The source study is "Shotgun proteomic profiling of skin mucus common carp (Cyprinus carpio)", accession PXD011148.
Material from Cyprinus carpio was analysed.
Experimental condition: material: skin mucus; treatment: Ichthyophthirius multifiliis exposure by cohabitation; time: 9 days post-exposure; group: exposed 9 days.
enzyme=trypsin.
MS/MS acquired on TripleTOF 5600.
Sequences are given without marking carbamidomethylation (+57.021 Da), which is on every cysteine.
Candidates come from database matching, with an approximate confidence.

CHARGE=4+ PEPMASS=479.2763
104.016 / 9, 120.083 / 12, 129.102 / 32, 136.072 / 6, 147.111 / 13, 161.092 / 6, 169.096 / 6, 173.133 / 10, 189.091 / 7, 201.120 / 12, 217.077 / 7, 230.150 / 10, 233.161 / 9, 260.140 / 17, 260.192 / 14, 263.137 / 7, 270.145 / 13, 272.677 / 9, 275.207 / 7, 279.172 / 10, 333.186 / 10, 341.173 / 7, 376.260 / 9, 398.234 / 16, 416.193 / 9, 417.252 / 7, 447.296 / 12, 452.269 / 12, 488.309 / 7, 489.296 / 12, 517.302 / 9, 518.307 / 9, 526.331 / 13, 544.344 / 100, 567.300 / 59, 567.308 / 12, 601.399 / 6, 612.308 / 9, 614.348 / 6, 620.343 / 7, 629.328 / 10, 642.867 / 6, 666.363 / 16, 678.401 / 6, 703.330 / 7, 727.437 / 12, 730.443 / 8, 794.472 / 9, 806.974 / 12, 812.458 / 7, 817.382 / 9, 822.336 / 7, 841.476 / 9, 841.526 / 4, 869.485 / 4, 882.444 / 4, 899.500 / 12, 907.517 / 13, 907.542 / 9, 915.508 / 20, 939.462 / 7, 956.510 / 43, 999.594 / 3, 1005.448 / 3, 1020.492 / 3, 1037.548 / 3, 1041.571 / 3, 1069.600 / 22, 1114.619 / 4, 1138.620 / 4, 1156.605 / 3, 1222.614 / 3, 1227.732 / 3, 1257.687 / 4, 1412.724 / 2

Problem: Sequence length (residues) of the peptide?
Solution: 18 residues in total.

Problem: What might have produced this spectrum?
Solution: TSIGSLKLDINDLPATKK
Reliability: firm

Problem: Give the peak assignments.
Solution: y5 at 544.344, y1-H2O at 129.102, b9 at 915.508, y1 at 147.111, int(PAT) at 270.145, y5-H2O at 526.331, y4 at 447.296, y15^2 at 806.974, b12^2 at 629.328, y5^2 at 272.677, y3 at 376.260, y2 at 275.207, b12-H2O^2 at 620.343, y11^2 at 614.348, y12^2 at 678.401, a2 at 161.092, y8-NH3 at 869.485, y10 at 1114.619, b12 at 1257.687, y9 at 999.594

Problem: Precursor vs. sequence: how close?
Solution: m/z (calc) = 479.2781; error = -3.8 ppm.

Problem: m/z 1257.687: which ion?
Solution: The peak at m/z 1257.687 is b12: the first 12 residues (TSIGSLKLDIND), charge 1+.

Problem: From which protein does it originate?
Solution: 26S proteasome non-ATPase regulatory subunit 13 (A0A8C2EX53), residues 118 to 135 (other genes whose proteins hold it: 1).

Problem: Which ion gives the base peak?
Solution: The ion y5 gives the peak at m/z 544.344; it corresponds to the last 5 residues (PATKK), charge 1+.